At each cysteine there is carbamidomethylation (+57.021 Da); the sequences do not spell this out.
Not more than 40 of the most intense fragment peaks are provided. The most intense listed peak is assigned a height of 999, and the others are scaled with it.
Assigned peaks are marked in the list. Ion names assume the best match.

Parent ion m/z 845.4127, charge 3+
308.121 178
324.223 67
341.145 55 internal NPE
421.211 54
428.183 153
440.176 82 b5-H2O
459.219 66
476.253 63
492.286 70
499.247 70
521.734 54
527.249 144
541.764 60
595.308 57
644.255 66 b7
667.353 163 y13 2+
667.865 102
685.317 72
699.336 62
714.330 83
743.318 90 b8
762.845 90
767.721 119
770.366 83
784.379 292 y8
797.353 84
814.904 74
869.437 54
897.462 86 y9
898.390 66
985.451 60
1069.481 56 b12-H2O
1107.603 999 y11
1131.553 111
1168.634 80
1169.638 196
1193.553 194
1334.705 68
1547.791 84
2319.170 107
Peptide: DTPSGDAVATATNPEPILGFSSTSAK
Assignment confidence: toss-up

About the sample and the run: Derived from Caulobacter vibrioides NA1000. Sample details: strain: NA1000; medium: PYE. Enzyme: trypsin. The instrument was timsTOF Pro.